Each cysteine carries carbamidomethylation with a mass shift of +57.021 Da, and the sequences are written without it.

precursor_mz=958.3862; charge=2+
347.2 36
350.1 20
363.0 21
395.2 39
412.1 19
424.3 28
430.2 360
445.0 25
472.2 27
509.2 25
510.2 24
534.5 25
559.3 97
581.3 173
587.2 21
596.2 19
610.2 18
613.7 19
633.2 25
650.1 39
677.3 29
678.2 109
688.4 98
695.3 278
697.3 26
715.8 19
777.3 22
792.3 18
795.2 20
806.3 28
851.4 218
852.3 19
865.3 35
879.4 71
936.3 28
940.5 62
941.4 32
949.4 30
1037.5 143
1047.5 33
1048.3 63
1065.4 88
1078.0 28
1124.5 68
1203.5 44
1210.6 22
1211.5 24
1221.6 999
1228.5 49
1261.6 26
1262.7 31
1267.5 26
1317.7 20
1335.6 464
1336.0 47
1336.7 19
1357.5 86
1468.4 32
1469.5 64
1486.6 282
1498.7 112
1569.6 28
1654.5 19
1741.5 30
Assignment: ADCAYNPSGEYEEPASR
Confidence: 0.99
Mods: only the fixed ones
Monoisotopic mass: 1914.7690 Da
Precursor error: -5.8 ppm
Cleavages seen: 12 of 16
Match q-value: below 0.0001
Protein match: Phospholipase B-like (AB1Y20_002655, A0AB34J9S3)
Location: 142-158
Observed mass: 1914.758 Da
What each peak is: y11 (1221.6), y12 (1335.6), y4 (430.2), b13 (1486.6), b6 (695.3), y7 (851.4), b5 (581.3), y9 (1037.5), y13 (1498.7), b6-NH3 (678.2), y6 (688.4), y5 (559.3), b10 (1065.4), b12 (1357.5), b8 (879.4), y10 (1124.5), b13-NH3 (1469.5), b10-NH3 (1048.3), b11 (1228.5), y11-H2O (1203.5), b3 (347.2), b10-H2O (1047.5), parent-H2O(2+) (949.4), b16 (1741.5), b6-H2O (677.3), b9 (936.3), y14 (1569.6), b11-NH3 (1211.5), b11-H2O (1210.6), y12-H2O (1317.7), y7 iso1 (852.3), b7 (792.3)

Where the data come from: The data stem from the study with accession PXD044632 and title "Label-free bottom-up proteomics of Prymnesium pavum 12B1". This one is from Prymnesium parvum. Sample details: strain: 12B1; material: lyophilized cell pellet; extract: tryptic peptides (urea/SDS lysate). Protease for the digest: trypsin. MS instrument: Orbitrap Fusion | fragmentation: CID. MS2 resolution: low (0.5 m/z tolerance).